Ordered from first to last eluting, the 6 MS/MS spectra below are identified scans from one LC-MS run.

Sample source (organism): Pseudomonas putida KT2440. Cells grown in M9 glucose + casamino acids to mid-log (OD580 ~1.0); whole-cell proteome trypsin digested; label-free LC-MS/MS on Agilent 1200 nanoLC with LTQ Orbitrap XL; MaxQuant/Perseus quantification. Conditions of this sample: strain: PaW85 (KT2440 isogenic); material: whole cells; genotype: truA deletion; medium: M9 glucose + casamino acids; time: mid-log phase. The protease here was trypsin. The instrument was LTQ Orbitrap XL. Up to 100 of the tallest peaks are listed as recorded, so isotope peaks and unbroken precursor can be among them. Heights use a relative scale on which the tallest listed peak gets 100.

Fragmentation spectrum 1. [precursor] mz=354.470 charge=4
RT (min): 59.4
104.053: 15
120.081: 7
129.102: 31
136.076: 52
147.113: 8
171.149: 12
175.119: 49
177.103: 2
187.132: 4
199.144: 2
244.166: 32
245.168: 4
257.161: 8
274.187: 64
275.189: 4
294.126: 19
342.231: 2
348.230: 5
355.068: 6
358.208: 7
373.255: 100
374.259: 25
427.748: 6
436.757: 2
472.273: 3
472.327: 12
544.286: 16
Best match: VKKGQVMTAVVVR 90%
Monoisotopic mass: 1413.8490 Da
Matched intensity: 62%
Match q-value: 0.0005
Observed mass: 1413.851 Da
Peak assignments: 175.12 is y1; 274.19 is y2; 373.26 is y3; 187.13 is y3++; 472.33 is y4; 436.76 is b8++; 472.27 is b9++; 257.16 is y2-NH3; 427.75 is b8-H2O++; 171.15 is internal VV-CO; 199.14 is internal VV; 104.05 is immonium M; 275.19 is y2 M+1; 374.26 is y3 M+1

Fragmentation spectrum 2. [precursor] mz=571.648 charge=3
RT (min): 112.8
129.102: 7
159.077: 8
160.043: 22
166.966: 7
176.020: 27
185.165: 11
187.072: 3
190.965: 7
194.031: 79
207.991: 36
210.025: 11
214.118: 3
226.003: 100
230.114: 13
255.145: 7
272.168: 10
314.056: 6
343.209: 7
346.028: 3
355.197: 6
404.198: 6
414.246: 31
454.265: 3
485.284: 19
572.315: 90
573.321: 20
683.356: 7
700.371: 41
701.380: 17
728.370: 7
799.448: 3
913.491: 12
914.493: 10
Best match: TGITVTQVNVQSAAAPR 99%
Monoisotopic mass: 1711.9217 Da
Matched intensity: 31%
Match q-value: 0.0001
Observed mass: 1711.922 Da
Peak assignments: 272.17 is y2; 343.21 is y3; 414.25 is y4; 485.28 is y5; 700.37 is y7; 799.45 is y8; 913.49 is y9; 159.08 is b2; 255.15 is y2-NH3; 683.36 is y7-NH3; 355.20 is b4-H2O; 454.27 is b5-H2O; 214.12 is internal AAA; 230.11 is internal SAA; 701.38 is y7 M+1; 914.49 is y9 M+1

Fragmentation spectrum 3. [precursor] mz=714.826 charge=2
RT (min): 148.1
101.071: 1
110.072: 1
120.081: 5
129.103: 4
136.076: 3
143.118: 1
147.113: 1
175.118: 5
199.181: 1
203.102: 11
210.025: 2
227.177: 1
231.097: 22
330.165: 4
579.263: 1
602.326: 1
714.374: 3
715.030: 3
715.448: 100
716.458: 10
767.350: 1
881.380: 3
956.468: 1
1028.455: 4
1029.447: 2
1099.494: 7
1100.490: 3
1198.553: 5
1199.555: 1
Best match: TEVAFNSTWMDK 99%
Monoisotopic mass: 1427.6391 Da
Matched intensity: 35%
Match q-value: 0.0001
Observed mass: 1427.637 Da
Peak assignments: 147.11 is y1; 579.26 is y4; 767.35 is y6; 881.38 is y7; 1028.46 is y8; 1099.49 is y9; 1198.55 is y10; 231.10 is b2; 330.17 is b3; 129.10 is y1-H2O; 203.10 is a2; 120.08 is immonium F; 1100.49 is y9 M+1; 1199.56 is y10 M+1

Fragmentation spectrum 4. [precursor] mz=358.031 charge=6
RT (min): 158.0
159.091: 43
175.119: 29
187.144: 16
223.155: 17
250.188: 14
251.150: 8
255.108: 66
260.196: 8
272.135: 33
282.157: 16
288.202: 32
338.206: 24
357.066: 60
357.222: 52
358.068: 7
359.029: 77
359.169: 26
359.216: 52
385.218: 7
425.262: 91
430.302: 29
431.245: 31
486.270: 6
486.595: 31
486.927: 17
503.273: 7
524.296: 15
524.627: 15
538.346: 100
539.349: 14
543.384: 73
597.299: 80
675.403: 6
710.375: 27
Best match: SDRLTLLRPDDWHIHLR 99%
Monoisotopic mass: 2142.1447 Da
Matched intensity: 45%
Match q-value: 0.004
Observed mass: 2142.142 Da
Peak assignments: 175.12 is y1; 288.20 is y2; 425.26 is y3; 538.35 is y4; 675.40 is y5; 338.21 is y5++; 431.25 is y6++; 486.60 is y11+++; 524.30 is y12+++; 223.16 is internal HI-CO; 251.15 is internal HI; 272.14 is internal DR; 385.22 is internal DRL; 159.09 is immonium W; 486.93 is y11+++ M+1; 524.63 is y12+++ M+1; 539.35 is y4 M+1

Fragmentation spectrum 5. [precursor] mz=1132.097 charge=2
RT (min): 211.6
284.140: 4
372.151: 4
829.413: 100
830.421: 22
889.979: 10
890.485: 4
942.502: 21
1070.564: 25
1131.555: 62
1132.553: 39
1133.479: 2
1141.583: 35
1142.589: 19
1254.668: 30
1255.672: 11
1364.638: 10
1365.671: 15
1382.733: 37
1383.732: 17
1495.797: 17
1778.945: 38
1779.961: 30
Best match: IEGNAPWLQLAQLPASEAAQR 90%
Monoisotopic mass: 2262.1757 Da
Matched intensity: 77%
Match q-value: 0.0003
Observed mass: 2262.179 Da
Peak assignments: 829.41 is y8; 942.50 is y9; 1070.56 is y10; 1141.58 is y11; 1254.67 is y12; 1382.73 is y13; 1495.80 is y14; 1778.95 is y16; 889.98 is y16++; 284.14 is internal PW; 372.15 is internal EGNA; 830.42 is y8 M+1; 890.49 is y16++ M+1; 1142.59 is y11 M+1; 1255.67 is y12 M+1; 1383.73 is y13 M+1; 1779.96 is y16 M+1

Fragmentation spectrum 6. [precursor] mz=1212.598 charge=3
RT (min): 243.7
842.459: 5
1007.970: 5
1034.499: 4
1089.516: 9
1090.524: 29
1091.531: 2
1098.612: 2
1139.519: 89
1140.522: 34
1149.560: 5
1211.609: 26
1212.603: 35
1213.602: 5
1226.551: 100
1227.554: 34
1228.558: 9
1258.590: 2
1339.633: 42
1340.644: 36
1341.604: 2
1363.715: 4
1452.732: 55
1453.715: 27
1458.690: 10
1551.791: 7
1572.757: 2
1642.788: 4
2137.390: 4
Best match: VKTLDDAVQQC(cam)AELAQAGDAVLLSPAC(cam)ASLDMFK 90%
Monoisotopic mass: 3634.7681 Da
Matched intensity: 73%
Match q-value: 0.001
Observed mass: 3634.772 Da
Peak assignments: 1139.52 is y10; 1226.55 is y11; 1339.63 is y12; 1452.73 is y13; 1551.79 is y14; 842.46 is b8; 1258.59 is b11; 1458.69 is b13; 1642.79 is b15; 1034.50 is b20-NH3++; 1140.52 is y10 M+1; 1227.55 is y11 M+1; 1228.56 is y11 M+2; 1340.64 is y12 M+1